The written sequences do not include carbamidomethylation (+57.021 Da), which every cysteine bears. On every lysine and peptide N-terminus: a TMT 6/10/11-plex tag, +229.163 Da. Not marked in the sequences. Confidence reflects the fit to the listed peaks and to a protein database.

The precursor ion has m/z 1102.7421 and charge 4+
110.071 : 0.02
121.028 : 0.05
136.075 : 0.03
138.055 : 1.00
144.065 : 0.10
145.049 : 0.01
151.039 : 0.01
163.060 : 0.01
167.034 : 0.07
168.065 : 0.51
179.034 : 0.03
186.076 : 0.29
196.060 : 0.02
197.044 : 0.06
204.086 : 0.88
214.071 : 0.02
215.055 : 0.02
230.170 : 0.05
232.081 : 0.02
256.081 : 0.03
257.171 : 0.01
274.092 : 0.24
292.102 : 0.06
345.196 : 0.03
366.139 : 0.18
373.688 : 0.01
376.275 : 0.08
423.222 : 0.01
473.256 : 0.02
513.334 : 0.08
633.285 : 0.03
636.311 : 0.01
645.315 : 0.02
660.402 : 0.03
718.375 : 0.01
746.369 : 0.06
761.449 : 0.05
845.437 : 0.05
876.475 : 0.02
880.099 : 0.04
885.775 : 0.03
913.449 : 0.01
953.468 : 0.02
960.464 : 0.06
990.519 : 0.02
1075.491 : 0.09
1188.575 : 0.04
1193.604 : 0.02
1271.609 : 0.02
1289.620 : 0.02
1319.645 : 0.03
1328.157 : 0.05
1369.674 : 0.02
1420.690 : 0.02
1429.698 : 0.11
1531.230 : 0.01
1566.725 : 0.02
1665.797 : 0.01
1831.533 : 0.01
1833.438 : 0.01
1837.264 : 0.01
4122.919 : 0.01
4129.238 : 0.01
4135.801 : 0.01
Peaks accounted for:
  376.28 y1
  513.33 y2
  257.17 y2(2+)
  660.40 y3
  761.45 y4
  876.48 y5
  990.52 y6
  345.20 b1
  473.26 b2
  633.29 b3
  746.37 b4
  845.44 b5
  960.46 b6
  1075.49 b7
  1188.58 b8
  1289.62 b9
  1566.73 b11
  1665.80 b12
  1271.61 b9-18
  718.38 a4
  138.06 HexNAc fragment
  144.07 HexNAc fragment
  168.07 HexNAc-2H2O
  186.08 HexNAc-H2O
  204.09 HexNAc
  274.09 NeuAc-H2O
  292.10 NeuAc
  366.14 HexHexNAc
  885.78 Y0(3+)
  953.47 Y1(3+)
  1328.16 Y0(2+)
  1429.70 Y1(2+)
  1531.23 Y2(2+)
  110.07 Imm-H
  136.08 Imm-Y
  230.17 tag ion
Rank 1: DQCIVDDITYNVN[Glycan:HexNAc4Hex4NeuAc1]DTFHK picked at isotope +1 (highly likely)
Formula: C177[13C]8H290N32[15N]2O86S | Bonds covered: 16 of 17 | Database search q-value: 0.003 | Source protein: Fibronectin (Fn1, P11276) | Position in protein: 516-533 | Organism: Mus musculus | Measured neutral mass: 4406.939 Da (M+1 peak) | Stretches of unproven order: Y10-N11

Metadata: Sample organism: Mus musculus. The sample was digested using trypsin. Fragmentation was carried out by HCD, with Q Exactive as the instrument.